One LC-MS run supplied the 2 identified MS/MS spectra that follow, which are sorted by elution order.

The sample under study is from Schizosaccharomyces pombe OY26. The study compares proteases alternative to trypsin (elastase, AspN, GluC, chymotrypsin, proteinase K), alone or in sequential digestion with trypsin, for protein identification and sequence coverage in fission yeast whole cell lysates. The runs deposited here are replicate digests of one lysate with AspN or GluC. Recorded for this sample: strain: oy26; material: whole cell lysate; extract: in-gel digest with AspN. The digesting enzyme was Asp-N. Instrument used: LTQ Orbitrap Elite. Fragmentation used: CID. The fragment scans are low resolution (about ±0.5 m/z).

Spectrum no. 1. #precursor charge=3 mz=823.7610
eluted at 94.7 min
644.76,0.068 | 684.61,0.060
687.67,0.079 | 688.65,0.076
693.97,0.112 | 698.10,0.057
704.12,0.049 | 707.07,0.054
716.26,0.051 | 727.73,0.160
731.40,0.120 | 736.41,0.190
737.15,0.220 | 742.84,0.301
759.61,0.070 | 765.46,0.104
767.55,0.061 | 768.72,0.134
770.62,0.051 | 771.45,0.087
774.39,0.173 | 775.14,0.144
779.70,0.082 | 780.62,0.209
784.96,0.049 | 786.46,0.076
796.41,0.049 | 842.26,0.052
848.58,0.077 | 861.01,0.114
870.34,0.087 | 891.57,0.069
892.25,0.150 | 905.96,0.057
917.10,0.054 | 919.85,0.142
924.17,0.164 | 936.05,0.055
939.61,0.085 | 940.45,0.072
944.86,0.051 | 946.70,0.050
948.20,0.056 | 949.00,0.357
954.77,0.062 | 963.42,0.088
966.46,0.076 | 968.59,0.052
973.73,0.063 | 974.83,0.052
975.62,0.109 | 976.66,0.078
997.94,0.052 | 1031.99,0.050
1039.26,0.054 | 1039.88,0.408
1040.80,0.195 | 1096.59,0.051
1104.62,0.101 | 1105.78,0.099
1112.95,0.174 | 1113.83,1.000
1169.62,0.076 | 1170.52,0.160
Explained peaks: 693.97 = y12^2+, 939.61 = b17^2+, 1039.88 = b19^2+ +AE, 1112.95 = b20^2+ +F
Proposed sequence: DDAIKIAKEVKYC[Carbamidomethyl]NAGTAEFLL (probable, 90%)
Matched intensity: 10% | Bonds covered: 4 of 21 | Order taken from the database: D1-V10, K11-T17, A18-E19

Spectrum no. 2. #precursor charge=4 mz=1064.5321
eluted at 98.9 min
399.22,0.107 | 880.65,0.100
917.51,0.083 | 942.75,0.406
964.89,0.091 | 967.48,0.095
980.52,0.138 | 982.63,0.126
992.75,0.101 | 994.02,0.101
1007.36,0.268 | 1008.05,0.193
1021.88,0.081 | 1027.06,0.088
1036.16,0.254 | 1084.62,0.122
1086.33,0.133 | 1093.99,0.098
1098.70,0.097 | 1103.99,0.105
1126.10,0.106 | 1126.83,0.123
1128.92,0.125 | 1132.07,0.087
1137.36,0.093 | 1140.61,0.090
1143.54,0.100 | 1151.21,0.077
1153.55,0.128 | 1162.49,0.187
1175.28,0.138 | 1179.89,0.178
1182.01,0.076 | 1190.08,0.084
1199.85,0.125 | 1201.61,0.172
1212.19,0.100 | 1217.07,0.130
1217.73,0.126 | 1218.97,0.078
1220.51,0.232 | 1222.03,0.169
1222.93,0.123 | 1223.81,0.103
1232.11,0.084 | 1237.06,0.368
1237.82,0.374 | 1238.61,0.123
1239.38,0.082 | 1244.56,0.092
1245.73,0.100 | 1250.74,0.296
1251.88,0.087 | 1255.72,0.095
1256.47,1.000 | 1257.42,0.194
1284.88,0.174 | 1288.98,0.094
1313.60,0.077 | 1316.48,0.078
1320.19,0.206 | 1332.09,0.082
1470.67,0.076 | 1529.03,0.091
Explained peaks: 1245.73 = y11, 992.75 = y17^2+, 1220.51 = y22^2+, 1320.19 = y24^2+ +AK, 1128.92 = y30^3+, 1237.06 = y33^3+ +PEV, 1256.47 = y34^3+ +G, 1179.89 = b31^3+, 1470.67 = b13-18, 1098.70 = y19^2+ or y10
Proposed sequence: DDC[Carbamidomethyl]VGPEVEKAC[Carbamidomethyl]KEAKGGEVILLENLRFHIEEEGSAKV (probable, 85%)
Matched intensity: 26% | Bonds covered: 8 of 37 | Order taken from the database: D1-V4, P6-V8, E9-E14, A15-K16, G17-I21, L22-R27, F28-E31, E32-V38